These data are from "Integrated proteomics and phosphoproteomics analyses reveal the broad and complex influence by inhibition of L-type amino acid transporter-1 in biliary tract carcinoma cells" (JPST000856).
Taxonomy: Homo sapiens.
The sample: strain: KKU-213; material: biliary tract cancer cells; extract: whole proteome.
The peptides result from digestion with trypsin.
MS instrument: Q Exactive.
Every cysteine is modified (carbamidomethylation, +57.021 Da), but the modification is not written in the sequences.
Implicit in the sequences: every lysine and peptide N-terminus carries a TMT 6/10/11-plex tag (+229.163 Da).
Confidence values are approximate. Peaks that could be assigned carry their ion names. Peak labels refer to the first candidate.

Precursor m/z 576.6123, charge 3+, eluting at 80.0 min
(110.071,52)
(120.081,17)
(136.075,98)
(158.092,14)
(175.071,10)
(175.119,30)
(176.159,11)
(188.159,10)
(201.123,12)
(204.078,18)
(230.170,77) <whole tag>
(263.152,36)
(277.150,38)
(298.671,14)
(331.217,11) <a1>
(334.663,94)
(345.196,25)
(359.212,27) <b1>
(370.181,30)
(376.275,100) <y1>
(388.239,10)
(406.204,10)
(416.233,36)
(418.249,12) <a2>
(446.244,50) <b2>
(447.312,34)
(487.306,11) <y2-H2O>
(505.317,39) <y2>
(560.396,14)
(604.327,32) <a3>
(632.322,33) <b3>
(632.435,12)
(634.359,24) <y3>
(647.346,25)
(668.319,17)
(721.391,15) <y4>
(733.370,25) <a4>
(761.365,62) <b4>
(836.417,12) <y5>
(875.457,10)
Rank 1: ESWEMN(deam)SEEK (secure, 99%)
Chemical formula: C68[13C]8H116N14[15N]2O27S; Theoretical neutral mass: 1726.8126 Da; Mass error: +1.5 ppm; Intensity explained: 44%; Backbone bonds with an ion: 9 of 9; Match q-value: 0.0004; Protein's organism: Homo sapiens; Neutral mass: 1726.815 Da; Residues the ladder does not order: none